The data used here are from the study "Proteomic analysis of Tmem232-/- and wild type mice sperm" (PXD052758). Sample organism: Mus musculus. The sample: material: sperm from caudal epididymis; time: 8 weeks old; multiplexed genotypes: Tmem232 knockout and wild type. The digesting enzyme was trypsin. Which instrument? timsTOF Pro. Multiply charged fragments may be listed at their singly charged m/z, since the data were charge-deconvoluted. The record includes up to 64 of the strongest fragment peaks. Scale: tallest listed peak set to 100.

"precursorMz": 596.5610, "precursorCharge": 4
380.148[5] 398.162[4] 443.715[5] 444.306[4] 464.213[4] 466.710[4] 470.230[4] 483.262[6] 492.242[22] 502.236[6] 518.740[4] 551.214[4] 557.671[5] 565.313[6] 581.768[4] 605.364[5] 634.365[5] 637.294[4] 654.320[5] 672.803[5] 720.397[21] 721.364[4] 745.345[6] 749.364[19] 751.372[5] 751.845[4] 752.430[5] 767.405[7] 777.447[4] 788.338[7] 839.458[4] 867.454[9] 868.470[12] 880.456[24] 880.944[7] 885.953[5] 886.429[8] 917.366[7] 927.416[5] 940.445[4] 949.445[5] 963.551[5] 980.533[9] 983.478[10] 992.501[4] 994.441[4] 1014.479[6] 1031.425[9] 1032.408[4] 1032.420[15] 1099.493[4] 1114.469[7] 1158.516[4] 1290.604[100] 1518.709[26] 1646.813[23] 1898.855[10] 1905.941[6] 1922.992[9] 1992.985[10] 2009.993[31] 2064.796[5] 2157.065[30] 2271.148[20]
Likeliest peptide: IIFSYIKLDPGSRC[Carbamidomethyl]ETENIK
Certainty: fairly high, 90%
Modified residues: carbamidomethylation on C14; Formula: C106H171N27O33S; Cleavages seen: 6 of 19; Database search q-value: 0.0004; Source protein: CUB and zona pellucida-like domain-containing protein 1 (Cuzd1, P70412); Protein positions: 72-91; Order not shown by the fragments: F3-Y5, L8-D9, P10-E17, N18-K20
Labelled peaks:
637.29 y11-NH3(2+)
880.46 y15(2+)
1290.60 y11
1518.71 y13
1646.81 y14
1905.94 y16-NH3
1992.99 b17-NH3
2009.99 b17
2157.07 y18